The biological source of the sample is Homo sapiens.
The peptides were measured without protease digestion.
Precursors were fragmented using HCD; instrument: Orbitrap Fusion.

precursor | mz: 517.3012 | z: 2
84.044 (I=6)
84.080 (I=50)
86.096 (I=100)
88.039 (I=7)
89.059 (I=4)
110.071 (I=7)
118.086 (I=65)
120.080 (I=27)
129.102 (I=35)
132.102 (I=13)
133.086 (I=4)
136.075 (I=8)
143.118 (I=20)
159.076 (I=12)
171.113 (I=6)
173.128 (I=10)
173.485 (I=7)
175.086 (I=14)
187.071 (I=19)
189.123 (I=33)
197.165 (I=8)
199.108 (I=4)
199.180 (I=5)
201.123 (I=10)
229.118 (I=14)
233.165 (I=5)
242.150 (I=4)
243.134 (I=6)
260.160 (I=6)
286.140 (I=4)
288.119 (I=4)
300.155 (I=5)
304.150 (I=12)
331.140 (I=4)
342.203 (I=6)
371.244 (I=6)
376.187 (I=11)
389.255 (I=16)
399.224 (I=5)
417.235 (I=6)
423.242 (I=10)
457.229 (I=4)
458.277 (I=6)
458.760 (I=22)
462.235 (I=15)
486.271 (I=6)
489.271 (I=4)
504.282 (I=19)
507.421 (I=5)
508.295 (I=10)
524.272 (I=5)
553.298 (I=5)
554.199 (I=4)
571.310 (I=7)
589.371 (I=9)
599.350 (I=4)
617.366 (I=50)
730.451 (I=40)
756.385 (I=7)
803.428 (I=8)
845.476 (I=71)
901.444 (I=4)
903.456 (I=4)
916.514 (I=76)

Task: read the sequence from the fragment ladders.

From precursor m/z 517.3012 and charge 2+, the neutral mass comes to 1032.588 Da.

Series: y; read from: C-terminus; start: water plus a proton (19.018):
y1 118.086: +99.068 = V
y2 189.123: +71.037 = A
y3 304.150: +115.027 = D
y4 417.235: +113.085 = L/I
Final y -> MH+: 616.36 = a stretch of undetermined residues

Reading from the N-terminal end, the b series starts at a proton (1.007):
b? 389.255: +388.248 = a stretch of undetermined residues
b? 504.282: +115.027 = D
b? 617.366: +113.084 = L/I
b? 730.451: +113.085 = L/I
b? 845.476: +115.025 = D
b? 916.514: +71.038 = A
Delta (MH+ - H2O - last b): 99.07 = V

Sequence with mass gaps: [388.248 Da]DLLDAV. I and L are not distinguished.

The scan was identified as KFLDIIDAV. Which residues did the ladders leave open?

388.248: KFL, 388.247 by calculation
Its calculated mass is 1032.586 Da, and the precursor gives 1032.588.

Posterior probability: 0.99
Fragment matches:
y1 118.086
y2 189.123
y3 304.150
y4 417.235
b3 389.255
b4 504.282
b5 617.366
b6 730.451
b7 845.476
b7++ 423.242
b8 916.514
b8++ 458.760
y2-H2O 171.113
y3-H2O 286.140
y4-H2O 399.224
b3-H2O 371.244
b4-H2O 486.271
b5-H2O 599.350
a5 589.371
parent-H2O++ 508.295
internal DA-CO 159.076
internal DA 187.071
internal LD-CO 201.123
internal LD 229.118
internal IDA 300.155
internal LDI 342.203
internal FLD 376.187
internal DIID 457.229
internal FLDI 489.271
immonium K-NH3 84.080
immonium L/I 86.096
immonium D 88.039
immonium F 120.080